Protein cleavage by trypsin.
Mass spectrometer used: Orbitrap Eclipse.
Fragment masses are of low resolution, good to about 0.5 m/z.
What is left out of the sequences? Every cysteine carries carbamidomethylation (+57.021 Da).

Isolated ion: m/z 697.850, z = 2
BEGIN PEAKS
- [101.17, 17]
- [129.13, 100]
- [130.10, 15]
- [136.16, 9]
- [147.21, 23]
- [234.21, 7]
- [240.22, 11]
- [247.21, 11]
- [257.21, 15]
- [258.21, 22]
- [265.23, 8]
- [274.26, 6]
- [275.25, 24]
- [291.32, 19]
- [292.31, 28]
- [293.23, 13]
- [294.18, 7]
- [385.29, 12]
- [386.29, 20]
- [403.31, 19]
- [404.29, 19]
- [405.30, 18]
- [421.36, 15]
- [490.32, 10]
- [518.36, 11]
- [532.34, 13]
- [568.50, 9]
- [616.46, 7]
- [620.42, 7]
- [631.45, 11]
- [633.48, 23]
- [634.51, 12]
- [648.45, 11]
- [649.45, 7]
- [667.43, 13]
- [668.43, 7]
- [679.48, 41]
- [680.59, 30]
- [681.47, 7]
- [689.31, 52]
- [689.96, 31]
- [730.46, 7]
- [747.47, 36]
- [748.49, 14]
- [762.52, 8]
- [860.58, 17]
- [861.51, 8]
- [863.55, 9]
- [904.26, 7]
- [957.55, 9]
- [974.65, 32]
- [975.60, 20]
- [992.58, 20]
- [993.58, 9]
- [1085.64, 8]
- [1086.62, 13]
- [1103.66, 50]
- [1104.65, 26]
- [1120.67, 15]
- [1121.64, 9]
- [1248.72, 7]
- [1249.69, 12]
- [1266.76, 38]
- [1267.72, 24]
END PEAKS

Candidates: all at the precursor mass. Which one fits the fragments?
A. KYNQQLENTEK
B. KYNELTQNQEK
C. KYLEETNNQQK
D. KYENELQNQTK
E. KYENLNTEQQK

The answer is KYENLNTEQQK, option E. b and y ions that find a matching peak: 9 for A, 11 for B, 13 for C, 10 for D and 18 for E.

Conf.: 99%
Peaks accounted for:
- y1, 147.21
- y4, 532.34
- y5, 633.48
- y6, 747.47
- y7, 860.58
- y8, 974.65
- y9, 1103.66
- y10, 1266.76
- b2, 292.31
- b3, 421.36
- b5, 648.45
- b6, 762.52
- b7, 863.55
- b8, 992.58
- b9, 1120.67
- y1-18, 129.13
- y2-18, 257.21
- y2-17, 258.21
- y3-18, 385.29
- y3-17, 386.29
- y5-17, 616.46
- y6-17, 730.46
- y8-17, 957.55
- y9-18, 1085.64
- y9-17, 1086.62
- y10-17, 1249.69
- b2-18, 274.26
- b3-17, 404.29
- b4-17, 518.36
- b5-17, 631.45
- a1, 101.17
- a5, 620.42
- y2 or b2-17, 275.25
- y3 or b3-18, 403.31
- precursor-18^2, 689.31
- immonium Y, 136.16
- y5+i, 634.51
- y6+i, 748.49
- y7+i, 861.51
- b8+i, 993.58
- y9+i, 1104.65
- b9+i, 1121.64
- y10+i, 1267.72